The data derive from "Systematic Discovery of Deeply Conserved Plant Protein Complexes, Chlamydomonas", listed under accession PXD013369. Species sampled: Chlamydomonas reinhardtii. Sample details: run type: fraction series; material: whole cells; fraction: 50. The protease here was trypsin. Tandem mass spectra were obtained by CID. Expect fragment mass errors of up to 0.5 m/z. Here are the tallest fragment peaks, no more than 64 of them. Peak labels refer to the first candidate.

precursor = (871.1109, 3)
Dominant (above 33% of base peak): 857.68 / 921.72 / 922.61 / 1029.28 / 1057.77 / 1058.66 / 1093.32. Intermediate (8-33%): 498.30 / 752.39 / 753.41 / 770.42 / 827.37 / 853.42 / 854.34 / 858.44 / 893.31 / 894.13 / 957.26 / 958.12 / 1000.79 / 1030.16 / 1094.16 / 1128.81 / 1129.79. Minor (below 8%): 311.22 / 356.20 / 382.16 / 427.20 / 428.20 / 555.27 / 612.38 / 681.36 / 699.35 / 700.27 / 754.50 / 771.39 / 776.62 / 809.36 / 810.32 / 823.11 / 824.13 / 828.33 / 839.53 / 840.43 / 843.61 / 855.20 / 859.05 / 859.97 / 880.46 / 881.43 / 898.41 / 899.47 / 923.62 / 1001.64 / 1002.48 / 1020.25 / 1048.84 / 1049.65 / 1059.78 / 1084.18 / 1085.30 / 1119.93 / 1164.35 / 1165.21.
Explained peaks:
839.53 y8
857.68 y18^2
893.31 y19^2
921.72 y20^2
957.26 y21^2
1000.79 y22^2
1029.28 y23^2
1057.77 y24^2
1093.32 y25^2
1128.81 y26^2
1164.35 y27^2
356.20 b5
427.20 b6
498.30 b7
555.27 b8
612.38 b9
699.35 b10
770.42 b11
827.37 b12
898.41 b13
681.36 b10-H2O
752.39 b11-H2O
880.46 b13-H2O
428.20 b6+i
753.41 b11-H2O+i
771.39 b11+i
828.33 b12+i
840.43 y8+i
899.47 b13+i
Ranked matches:
1. AAAAAAAGGSAGAPSATGTSAAMPALKPGEK (good)
PTMs: none | Chemical formula: C109H183N33O39S | Monoisotopic mass: 2610.3072 Da | Error: +1.4 ppm | Cleavages seen: 11 of 30 | Order taken from the database: P14-M23, P24-K31